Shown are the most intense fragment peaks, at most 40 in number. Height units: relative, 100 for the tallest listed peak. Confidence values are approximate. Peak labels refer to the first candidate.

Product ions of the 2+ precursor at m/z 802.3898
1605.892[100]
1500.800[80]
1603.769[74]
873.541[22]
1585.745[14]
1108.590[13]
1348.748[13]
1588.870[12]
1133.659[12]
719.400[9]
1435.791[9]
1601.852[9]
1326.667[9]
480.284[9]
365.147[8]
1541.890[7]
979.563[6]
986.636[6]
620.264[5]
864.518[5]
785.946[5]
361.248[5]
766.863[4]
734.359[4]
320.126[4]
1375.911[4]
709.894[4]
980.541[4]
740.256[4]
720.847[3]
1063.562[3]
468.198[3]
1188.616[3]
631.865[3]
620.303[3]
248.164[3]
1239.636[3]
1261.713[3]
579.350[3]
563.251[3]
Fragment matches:
365.147,b3
480.284,y4
579.350,y5
720.847,y12^2
740.256,b6
864.518,y7
979.563,y8
1108.590,y9
1239.636,y10
1326.667,y11
1603.769,precursor
Proposed sequence: YNSMEDAK(hib)VYVAK
Confidence: 0.40
Other candidates: another sequence or form (prob. 0.60)
Measured neutral mass: 1602.765 Da

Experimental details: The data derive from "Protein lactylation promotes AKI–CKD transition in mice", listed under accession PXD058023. Taxon: Mus musculus. Recorded for this sample: material: kidney. Cleaved with trypsin. Instrument used: timsTOF Pro. Note that fragments of known charge are reported as if singly charged.